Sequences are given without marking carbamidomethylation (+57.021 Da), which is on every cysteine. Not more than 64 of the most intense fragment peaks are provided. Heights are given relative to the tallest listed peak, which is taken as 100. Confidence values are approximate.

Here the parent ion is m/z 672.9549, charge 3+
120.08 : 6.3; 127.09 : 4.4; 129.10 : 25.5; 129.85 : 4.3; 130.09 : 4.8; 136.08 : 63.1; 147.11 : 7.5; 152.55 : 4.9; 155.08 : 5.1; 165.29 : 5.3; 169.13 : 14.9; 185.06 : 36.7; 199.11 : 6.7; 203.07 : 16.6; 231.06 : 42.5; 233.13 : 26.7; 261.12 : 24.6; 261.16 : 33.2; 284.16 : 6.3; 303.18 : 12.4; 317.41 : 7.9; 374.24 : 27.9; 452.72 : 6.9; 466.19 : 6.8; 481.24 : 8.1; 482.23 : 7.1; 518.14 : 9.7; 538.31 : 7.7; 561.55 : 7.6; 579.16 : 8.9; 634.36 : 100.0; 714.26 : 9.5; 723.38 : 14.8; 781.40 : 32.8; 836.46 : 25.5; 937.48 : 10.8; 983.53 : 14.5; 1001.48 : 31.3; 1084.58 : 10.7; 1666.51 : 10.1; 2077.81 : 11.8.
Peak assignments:
634.36 → y5
136.08 → imm Y
231.06 → b2
261.16 → y2
781.40 → y6
1001.48 → y8
374.24 → y3
233.13 → PY-CO internal
129.10 → y1-H2O
261.12 → PY internal
203.07 → a2
937.48 → y8-CH4SO
518.14 → b5
714.26 → b7
147.11 → y1
284.16 → PVS internal
155.08 → GP internal
130.09 → y1-NH3
127.09 → GP-CO internal
Rank 1: DDDDGPVSSQGYM[Oxidation]PYLNK
Probability: 99%
Modified residues: oxidation on M13; Chemical formula: C85H125N21O34S; Calculated monoisotopic mass: 2015.8419 Da; Backbone bonds with an ion: 9 of 17; Protein match: Differentially expressed in FDCP 6 homolog (DEF6, Q9H4E7); Residues: 57-74; Species: Homo sapiens

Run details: Species sampled: Homo sapiens. Proteins were cut into peptides with trypsin. Dissociation method: HCD.